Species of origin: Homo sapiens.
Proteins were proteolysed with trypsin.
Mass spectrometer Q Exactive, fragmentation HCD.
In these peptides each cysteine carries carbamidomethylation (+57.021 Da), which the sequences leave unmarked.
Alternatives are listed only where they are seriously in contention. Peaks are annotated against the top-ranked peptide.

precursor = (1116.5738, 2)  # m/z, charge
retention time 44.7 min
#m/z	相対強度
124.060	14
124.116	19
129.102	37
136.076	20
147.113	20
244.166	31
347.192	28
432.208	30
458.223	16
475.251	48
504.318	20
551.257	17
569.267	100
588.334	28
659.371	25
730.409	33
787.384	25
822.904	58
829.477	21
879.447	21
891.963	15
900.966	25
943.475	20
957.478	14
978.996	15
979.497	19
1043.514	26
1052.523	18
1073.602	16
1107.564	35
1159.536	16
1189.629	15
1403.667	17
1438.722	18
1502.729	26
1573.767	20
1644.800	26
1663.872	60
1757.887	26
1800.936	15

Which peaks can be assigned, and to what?
- 147.113: y1
- 347.192: y3
- 475.251: y4
- 588.334: y5
- 659.371: y6
- 730.409: y7
- 829.477: y8
- 1073.602: y10
- 1438.722: y13
- 1663.872: y15
- 1800.936: y16
- 900.966: y16(2+)
- 1052.523: y19(2+)
- 432.208: b4
- 569.267: b5
- 957.478: b8
- 1159.536: b10
- 1403.667: b12
- 1502.729: b13
- 1573.767: b14
- 787.384: b14(2+)
- 1644.800: b15
- 822.904: b15(2+)
- 1757.887: b16
- 879.447: b16(2+)
- 943.475: b17(2+)
- 978.996: b18(2+)
- 1043.514: b19(2+)
- 129.102: y1-18
- 458.223: y4-17
- 891.963: y16-18(2+)
- 551.257: b5-18
- 1107.564: precursor-18(2+)
- 136.076: imm. Y
- 979.497: b18(2+) 13C

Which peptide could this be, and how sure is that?
#1 KSTDHPKYSDMIVAAIQAEK, very high

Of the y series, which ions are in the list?
y1, y3, y4, y5, y6, y7, y8, y10, y13, y15, y16 and y19.

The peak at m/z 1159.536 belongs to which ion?
The ion b10 accounts for m/z 1159.536: the first 10 residues (KSTDHPKYSD), charge 1+.

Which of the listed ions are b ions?
b4, b5, b8, b10, b12, b13, b14, b15, b16, b17, b18 and b19.